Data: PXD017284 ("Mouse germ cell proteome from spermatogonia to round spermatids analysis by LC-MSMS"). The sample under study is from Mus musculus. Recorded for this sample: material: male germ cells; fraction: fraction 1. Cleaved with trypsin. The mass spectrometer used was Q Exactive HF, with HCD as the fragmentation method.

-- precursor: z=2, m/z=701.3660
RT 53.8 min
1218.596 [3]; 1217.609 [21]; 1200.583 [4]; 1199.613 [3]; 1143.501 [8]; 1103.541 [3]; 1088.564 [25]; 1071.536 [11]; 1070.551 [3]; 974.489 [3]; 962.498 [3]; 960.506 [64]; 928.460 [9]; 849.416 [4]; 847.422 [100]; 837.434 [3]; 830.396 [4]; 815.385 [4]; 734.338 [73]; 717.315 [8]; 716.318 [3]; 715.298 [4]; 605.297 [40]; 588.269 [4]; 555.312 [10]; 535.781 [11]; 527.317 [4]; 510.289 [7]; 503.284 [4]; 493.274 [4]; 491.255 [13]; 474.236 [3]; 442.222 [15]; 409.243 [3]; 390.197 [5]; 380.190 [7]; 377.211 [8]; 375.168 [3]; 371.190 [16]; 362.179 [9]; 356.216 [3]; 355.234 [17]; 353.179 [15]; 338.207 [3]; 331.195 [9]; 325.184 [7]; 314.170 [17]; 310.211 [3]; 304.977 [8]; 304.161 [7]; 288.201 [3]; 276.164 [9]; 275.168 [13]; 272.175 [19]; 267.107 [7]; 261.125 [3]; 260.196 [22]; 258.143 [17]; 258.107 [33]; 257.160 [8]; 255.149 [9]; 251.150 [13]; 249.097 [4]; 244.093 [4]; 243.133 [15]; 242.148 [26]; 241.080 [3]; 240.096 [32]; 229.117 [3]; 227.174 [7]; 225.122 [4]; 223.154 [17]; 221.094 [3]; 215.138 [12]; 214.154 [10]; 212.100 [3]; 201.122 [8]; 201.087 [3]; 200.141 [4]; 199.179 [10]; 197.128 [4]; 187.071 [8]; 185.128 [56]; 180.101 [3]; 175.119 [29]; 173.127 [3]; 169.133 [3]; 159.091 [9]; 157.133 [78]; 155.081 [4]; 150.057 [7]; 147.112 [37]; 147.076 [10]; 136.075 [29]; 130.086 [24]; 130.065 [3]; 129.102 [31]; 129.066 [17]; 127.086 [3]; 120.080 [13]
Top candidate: ALEQLLENNTTR [very high]
Elemental formula: C58H100N18O22
Calculated monoisotopic mass: 1400.7260 Da
Mass error: -6.1 ppm
Precursor neutral mass: 1400.717 Da
Ions assigned: a2 at 157.133; y1 at 175.119; b2 at 185.128; internal LL-28 at 199.179; internal QL-28 at 214.154; internal LE-28 at 215.138; internal LE-18 at 225.122; internal LL at 227.174; internal EQ-18 at 240.096; internal QL at 242.148; internal LE at 243.133; internal EN at 244.093; internal EQ at 258.107; y2 at 276.164; b3 at 314.170; internal LLE-18 at 338.207; internal LEQ-18 at 353.179; internal QLL at 355.234; internal LLE at 356.216; internal LEQ at 371.190; y3 at 377.211; b4 at 442.222; y4 at 491.255; a5 at 527.317; y9-18(2+) at 535.781; b5 at 555.312; y5-17 at 588.269; y5 at 605.297; y6-17 at 717.315; y6 at 734.338; y7-17 at 830.396; y7 at 847.422; y8 at 960.506; y9-18 at 1070.551; y9-17 at 1071.536; y9 at 1088.564; y10-17 at 1200.583; y10 at 1217.609